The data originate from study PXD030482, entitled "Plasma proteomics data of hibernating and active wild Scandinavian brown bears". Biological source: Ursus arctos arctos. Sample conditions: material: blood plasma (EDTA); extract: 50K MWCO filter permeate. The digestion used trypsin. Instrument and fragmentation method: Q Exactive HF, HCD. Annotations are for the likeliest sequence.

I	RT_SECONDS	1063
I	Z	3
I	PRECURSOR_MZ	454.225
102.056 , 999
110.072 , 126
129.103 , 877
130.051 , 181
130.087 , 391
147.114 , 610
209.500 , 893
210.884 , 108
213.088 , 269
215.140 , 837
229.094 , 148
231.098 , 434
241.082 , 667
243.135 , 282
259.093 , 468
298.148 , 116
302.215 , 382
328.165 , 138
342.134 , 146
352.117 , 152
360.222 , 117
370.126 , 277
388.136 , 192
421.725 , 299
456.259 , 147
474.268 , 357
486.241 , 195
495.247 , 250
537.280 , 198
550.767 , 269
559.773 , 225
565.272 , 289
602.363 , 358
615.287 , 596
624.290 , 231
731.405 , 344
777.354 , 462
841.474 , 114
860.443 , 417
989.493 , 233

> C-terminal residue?
The residue is lysine (K).

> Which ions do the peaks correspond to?
102.056 (imm. E); 129.103 (y1-18); 130.087 (y1-17); 147.114 (y1); 215.140 (a2); 229.094 (int NN); 231.098 (int EE-28); 241.082 (int EE-18); 243.135 (b2); 259.093 (int EE); 360.222 (y3); 370.126 (int EEE-18); 388.136 (int EEE); 421.725 (y7-18^2); 456.259 (y4-18); 474.268 (y4); 486.241 (y8-18^2); 495.247 (y8^2); 550.767 (y9-18^2); 559.773 (y9^2); 602.363 (y5); 615.287 (y10-18^2); 624.290 (y10^2); 731.405 (y6); 860.443 (y7); 989.493 (y8)

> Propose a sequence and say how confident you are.
LEEEEEKNNVK
Chance of being right: 0.99

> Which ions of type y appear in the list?
y1, y3, y4, y5, y6, y7, y8, y9 and y10.